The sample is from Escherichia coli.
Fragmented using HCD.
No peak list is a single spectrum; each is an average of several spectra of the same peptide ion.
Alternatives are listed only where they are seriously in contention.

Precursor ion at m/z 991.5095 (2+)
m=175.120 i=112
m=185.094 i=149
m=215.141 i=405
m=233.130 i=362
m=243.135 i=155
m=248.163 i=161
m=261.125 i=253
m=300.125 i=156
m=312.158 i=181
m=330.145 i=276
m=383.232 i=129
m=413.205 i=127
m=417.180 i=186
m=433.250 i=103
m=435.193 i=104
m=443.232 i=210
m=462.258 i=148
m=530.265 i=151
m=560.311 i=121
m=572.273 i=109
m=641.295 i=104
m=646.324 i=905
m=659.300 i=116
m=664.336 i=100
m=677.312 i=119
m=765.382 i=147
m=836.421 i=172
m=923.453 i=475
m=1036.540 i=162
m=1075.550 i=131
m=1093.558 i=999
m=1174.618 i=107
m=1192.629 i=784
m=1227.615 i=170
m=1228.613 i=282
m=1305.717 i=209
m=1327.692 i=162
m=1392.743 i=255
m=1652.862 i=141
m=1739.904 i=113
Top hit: EISPYSIVGLSATW(ox)DVTK (0.99)
Formula: C90H140N20O30; From protein: Ferrienterobactin receptor (fepA, P05825); Species: Escherichia coli; Order taken from the database: E1-I2, P4-Y5, D15-V16, T17-K18
Marked peaks:
y2 248.163
y4 462.258
y5 664.336
y6 765.382
y7 836.421
y8 923.453
y9 1036.540
y10 1093.558
y11 1192.629
y12 1305.717
y13 1392.743
y15 1652.862
y16 1739.904
b2 243.135
b6 677.312
y5-H2O 646.324
y10-H2O 1075.550
y11-H2O 1174.618
b3-H2O 312.158
b5-H2O 572.273
b6-H2O 659.300
a2 215.141
SP internal 185.094
PY-CO internal 233.130
PY internal 261.125
W(ox)DV internal 417.180
SPYS internal 435.193
PYSIV internal 560.311